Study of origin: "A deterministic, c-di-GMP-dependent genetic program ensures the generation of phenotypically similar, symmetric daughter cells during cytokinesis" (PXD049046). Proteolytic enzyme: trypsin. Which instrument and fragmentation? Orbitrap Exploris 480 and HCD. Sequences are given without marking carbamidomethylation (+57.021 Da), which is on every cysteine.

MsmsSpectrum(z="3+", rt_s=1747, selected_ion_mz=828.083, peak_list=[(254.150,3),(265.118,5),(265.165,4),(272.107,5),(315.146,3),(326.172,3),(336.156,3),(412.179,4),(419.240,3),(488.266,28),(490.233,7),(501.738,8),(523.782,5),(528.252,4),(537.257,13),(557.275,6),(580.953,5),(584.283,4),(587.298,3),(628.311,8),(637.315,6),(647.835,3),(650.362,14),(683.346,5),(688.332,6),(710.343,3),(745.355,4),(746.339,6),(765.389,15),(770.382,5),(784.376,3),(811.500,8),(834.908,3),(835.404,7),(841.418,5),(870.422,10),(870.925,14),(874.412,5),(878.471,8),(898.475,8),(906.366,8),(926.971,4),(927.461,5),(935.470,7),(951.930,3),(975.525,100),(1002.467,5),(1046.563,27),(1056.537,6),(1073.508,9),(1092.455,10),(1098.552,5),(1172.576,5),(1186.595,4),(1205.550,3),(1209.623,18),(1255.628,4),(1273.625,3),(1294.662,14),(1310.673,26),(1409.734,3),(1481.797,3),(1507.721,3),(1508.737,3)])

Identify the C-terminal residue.
R, that is, arginine.

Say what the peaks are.
650.362 is y5+ | 765.389 is y6+ +D | 878.471 is y7+ +I | 975.525 is y8+ +P | 488.266 is y8++ | 1046.563 is y9+ +A | 523.782 is y9++ | 1209.623 is y10+ +Y | 1310.673 is y11+ +T | 1409.734 is y12+ +V | 490.233 is b4+ | 688.332 is b6+ +PT | 874.412 is b7+ +W | 1002.467 is b8+ +Q | 501.738 is b8++ | 1073.508 is b9+ +A | 537.257 is b9++ | 1172.576 is b10+ +V | 1273.625 is b11+ +T | 637.315 is b11++ | 1507.721 is b13+ +YA | 336.156 is b6-NH3++ | 528.252 is b9-H2O++ | 628.311 is b11-H2O++ | 745.355 is b13-H2O++ | 265.118 is int TY | 315.146 is int WQ | 326.172 is int PID | 584.283 is int PTWQA | 683.346 is int PTWQAV | 1508.737 is b13+ iso1

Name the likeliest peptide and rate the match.
TMKEPTWQAVTYAPIDYQAIR, probability 99%

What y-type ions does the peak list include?
y5, y6, y7, y8, y9, y10, y11 and y12.

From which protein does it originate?
Fe-S cluster assembly protein SufB (BHS09_05930, A0AAE6FWF2), residues 62 to 82.